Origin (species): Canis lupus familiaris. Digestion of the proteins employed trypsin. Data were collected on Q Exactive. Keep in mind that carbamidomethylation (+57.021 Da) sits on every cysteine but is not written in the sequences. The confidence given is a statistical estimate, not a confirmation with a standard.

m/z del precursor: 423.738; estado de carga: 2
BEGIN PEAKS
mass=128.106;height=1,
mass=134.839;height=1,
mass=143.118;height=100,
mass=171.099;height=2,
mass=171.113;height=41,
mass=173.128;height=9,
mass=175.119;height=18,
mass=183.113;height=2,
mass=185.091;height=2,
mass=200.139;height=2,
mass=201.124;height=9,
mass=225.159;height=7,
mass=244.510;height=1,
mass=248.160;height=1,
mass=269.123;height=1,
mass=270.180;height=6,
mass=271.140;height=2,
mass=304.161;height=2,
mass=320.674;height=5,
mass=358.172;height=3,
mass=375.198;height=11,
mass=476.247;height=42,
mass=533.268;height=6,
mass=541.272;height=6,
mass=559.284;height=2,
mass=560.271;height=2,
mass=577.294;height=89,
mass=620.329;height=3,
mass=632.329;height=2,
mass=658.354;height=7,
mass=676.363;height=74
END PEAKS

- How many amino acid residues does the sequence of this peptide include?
  Peptide length = 8 residues.

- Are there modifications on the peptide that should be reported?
  No reportable modification.

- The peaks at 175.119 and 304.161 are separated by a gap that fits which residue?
  The gap comes to 129.042. The residue that fits is glutamate (E), residue mass 129.043.

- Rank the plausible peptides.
    GIVTTAER (99%)

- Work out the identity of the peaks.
  y1 175.119 | y2 304.161 | y3 375.198 | y4 476.247 | y5 577.294 | y6 676.363 | b2 171.113 | b3 270.180 | y3-NH3 358.172 | y5-H2O 559.284 | y5-NH3 560.271 | y6-H2O 658.354 | a2 143.118 | int(VT-CO) 173.128 | int(VT-H2O) 183.113 | int(VT) 201.124